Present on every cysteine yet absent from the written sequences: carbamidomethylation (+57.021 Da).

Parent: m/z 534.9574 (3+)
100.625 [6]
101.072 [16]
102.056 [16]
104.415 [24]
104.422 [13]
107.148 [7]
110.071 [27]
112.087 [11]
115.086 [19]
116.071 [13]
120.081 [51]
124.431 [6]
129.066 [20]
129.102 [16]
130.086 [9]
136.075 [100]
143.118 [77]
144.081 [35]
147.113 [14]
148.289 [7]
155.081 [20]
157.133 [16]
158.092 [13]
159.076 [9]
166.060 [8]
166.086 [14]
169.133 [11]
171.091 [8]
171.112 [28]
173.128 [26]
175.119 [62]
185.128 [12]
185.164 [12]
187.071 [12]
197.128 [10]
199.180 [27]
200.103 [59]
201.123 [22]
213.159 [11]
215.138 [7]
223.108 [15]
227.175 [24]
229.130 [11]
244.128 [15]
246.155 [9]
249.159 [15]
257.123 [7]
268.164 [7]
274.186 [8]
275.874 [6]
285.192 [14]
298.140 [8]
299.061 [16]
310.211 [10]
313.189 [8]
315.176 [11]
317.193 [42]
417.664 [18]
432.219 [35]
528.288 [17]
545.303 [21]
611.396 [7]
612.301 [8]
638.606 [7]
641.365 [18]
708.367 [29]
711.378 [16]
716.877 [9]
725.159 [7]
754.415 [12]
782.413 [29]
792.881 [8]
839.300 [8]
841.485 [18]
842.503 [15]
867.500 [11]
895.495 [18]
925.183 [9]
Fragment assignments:
y1 +R	175.119
y2 +A	246.155
y3 +A	317.193
y4 +D	432.219
y5 +I	545.303
y6 +Y	708.367
y13^2+	716.877
b2 +GL	171.112
b7	711.378
b8 +A	782.413
b9 +I	895.495
y1-17	158.092
y2-17	229.130
a2	143.118
a8	754.415
a9	867.500
int. PEA	298.140
int. SAR	315.176
immonium E	102.056
immonium R-17	112.087
immonium Y	136.075
Possible sequences:
#1 GLSARPEAIYIDAAR | very strong
Modified residues: none; Precursor error: -1.4 ppm; Intensity explained: 40%; Backbone bonds with an ion: 9 of 14; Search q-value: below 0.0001; Protein: DnaA regulatory inactivator Hda (hda, A0ABR4RAI5); Protein positions: 57-71; Species: Bordetella bronchiseptica; Neutral mass: 1601.850 Da

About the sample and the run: Sampled organism(s): Bordetella bronchiseptica. Proteins were subjected to digestion with trypsin. The instrument was Q Exactive.